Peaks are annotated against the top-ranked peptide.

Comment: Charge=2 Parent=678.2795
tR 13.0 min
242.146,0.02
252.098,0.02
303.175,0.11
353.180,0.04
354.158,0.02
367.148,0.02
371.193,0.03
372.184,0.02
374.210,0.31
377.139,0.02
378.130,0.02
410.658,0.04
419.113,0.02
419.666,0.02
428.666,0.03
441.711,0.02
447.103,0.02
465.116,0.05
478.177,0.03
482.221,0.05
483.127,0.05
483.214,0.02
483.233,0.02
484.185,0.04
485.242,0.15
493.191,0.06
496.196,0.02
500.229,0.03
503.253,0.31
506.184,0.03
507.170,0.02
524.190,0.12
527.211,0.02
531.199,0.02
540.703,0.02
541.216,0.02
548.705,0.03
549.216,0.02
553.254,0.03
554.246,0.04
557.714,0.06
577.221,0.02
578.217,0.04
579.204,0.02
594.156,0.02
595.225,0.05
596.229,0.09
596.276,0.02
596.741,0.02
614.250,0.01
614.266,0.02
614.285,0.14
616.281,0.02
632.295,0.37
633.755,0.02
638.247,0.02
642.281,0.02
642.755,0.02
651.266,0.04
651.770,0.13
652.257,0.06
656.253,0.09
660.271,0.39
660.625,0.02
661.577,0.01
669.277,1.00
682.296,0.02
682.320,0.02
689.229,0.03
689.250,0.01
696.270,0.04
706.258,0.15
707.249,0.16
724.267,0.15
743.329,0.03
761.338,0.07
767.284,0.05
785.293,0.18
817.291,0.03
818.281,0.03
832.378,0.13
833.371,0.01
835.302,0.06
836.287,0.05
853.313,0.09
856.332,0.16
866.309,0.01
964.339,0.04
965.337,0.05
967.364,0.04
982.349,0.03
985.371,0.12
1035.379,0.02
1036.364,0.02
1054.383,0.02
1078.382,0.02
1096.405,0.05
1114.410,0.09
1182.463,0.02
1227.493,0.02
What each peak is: y(2) = 303.18; y(3) = 374.21; y(4) = 503.25; y(5) = 632.30; y(6) = 761.34; y(7) = 832.38; y(8) = 985.37; y(8)^2+ = 493.19; y(9) = 1114.41; y(9)^2+ = 557.71; y(10) = 1227.49; y(10)^2+ = 614.25; b(2) = 242.15; b(3) = 371.19; b(4) = 524.19; b(5) = 595.23; b(6) = 724.27; b(7) = 853.31; b(8) = 982.35; y(4)-H2O = 485.24; y(5)-H2O = 614.29; y(6)-H2O = 743.33; y(8)-H2O = 967.36; y(8)-H2O^2+ = 484.19; y(9)-H2O = 1096.41; y(9)-H2O^2+ = 548.71; b(3)-H2O = 353.18; b(3)-NH3 = 354.16; b(4)-H2O = 506.18; b(4)-NH3 = 507.17; b(5)-H2O = 577.22; b(6)-H2O = 706.26; b(6)-NH3 = 707.25; b(7)-H2O = 835.30; b(7)-NH3 = 836.29; b(8)-H2O = 964.34; b(8)-NH3 = 965.34; b(9)-H2O = 1035.38; b(9)-NH3 = 1036.36; a(4) = 496.20; a(6) = 696.27; precursor-H2O^2+ = 669.28; int EE[+23.9581]AE = 483.13
Putative IDs:
1. QLEEAEEEAQR plus an aluminium ion in place of three protons (+23.958 Da), site not determined, 90%
From protein: Myosin-9 (MYH9, P35579)

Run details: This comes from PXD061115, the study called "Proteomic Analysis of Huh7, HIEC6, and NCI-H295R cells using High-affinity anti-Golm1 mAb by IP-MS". Species of origin: Homo sapiens. Sample conditions: strain: NCI-H295R; treatment: control IgG pull-down; extract: immunoprecipitation. The proteins had been digested by trypsin. Recorded on Bruker Daltonics timsTOF series.